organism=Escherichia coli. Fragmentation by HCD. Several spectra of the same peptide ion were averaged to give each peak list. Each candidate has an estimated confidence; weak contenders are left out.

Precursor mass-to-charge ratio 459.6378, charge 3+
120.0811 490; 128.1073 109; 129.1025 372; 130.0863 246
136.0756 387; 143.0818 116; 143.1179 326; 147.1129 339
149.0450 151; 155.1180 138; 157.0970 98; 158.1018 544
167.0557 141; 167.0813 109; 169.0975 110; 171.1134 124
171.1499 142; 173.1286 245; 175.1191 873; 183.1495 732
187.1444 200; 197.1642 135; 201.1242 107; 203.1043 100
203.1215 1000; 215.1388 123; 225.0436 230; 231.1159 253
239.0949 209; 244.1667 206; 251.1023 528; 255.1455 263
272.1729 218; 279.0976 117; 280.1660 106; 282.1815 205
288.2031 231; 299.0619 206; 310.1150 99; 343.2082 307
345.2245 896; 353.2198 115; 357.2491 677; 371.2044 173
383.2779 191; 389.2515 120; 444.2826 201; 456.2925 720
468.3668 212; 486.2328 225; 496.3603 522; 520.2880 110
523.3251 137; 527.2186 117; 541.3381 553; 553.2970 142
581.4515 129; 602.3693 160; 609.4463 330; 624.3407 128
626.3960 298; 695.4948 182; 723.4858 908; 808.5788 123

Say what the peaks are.
147.1129 = y1 | 357.2491 = y3 | 444.2826 = y4 | 541.3381 = y5 | 383.2779 = b3 | 496.3603 = b4 | 609.4463 = b5 | 723.4858 = b6 | 129.1025 = y1-H2O | 130.0863 = y1-NH3 | 523.3251 = y5-H2O | 468.3668 = a4 | 581.4515 = a5 | 695.4948 = a6

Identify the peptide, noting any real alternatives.
RLLLLNIPSPIK
Confidence in the match: very high

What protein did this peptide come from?
ATP-dependent RNA helicase HrpA (hrpA, P43329), residues 1072 to 1083.

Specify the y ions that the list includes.
y1, y3, y4 and y5.